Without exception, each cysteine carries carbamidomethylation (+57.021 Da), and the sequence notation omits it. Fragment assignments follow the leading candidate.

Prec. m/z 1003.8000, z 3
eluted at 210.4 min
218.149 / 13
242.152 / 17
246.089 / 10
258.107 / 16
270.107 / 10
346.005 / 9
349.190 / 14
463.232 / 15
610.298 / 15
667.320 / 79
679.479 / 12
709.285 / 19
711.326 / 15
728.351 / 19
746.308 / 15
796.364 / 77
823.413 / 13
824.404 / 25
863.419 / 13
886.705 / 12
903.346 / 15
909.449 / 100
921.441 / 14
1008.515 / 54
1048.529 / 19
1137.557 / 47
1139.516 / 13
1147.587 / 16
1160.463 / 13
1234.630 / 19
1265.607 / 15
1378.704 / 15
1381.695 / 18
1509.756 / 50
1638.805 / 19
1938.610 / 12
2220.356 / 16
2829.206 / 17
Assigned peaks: 218.149 -> y2, 246.089 -> internal NM, 258.107 -> internal EQ, 349.190 -> y3, 463.232 -> y4, 610.298 -> y5, 667.320 -> y6, 711.326 -> b7-H2O, 796.364 -> y7, 824.404 -> b8-H2O, 909.449 -> y8, 1008.515 -> y9, 1137.557 -> y10, 1139.516 -> b11-H2O, 1265.607 -> y11, 1378.704 -> y12
Candidate peptides:
1. LDLN[+0.9840]GNTLGEEGCEQLQEVLEGFNMAK [tentative, 55%]
2. LDLNGNTLGEEGCEQLQEVLEGFNMAK isolated at M+1 [speculative, 15%]
3. LDLNGN[+0.9840]TLGEEGCEQLQEVLEGFNMAK [speculative, 10%]
4. LDLNGNTLGEEGCEQ[+0.9840]LQEVLEGFNMAK [speculative, 10%]
Source protein: Ran GTPase-activating protein 1 (RANGAP1, P46060) | Position in protein: 326-352

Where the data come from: This sample is of Homo sapiens origin. Recorded for this sample: material: cultured cells; medium: RPMI 1640 with 10% fetal calf serum. Proteins were subjected to digestion with trypsin. MS/MS fragmentation: HCD.